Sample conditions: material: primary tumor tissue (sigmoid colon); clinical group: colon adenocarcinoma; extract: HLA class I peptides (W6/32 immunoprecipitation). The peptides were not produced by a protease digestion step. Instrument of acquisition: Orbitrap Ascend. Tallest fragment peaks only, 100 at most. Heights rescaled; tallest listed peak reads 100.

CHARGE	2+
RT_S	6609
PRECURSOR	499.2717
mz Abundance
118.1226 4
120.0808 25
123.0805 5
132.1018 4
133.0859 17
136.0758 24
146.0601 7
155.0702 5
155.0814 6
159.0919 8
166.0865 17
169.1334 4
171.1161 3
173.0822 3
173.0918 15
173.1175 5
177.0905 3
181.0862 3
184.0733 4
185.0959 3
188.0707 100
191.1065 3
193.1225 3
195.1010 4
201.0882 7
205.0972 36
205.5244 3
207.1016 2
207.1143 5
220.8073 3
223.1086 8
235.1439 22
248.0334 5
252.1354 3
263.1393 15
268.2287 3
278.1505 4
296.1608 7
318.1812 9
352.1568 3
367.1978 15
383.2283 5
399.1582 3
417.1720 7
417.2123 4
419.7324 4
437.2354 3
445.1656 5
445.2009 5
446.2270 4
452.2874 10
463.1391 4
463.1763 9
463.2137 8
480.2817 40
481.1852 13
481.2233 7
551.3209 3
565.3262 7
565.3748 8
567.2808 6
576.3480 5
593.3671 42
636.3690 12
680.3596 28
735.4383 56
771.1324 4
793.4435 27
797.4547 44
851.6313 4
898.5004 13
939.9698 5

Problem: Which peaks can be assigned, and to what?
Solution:
205.0972 → y1
318.1812 → y2
797.4547 → y7
201.0882 → b2
567.2808 → b6
680.3596 → b7
793.4435 → b8
173.0918 → a2
278.1505 → int PPT-18
296.1608 → int PPT
367.1978 → int PPTA
383.2283 → int PTAL
480.2817 → int PPTAL
593.3671 → int PPTALL
159.0919 → imm W

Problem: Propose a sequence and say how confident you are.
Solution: AEPPTALLW - good

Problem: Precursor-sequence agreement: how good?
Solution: That is an error of +0.8 ppm, since the calculated m/z is 499.2713.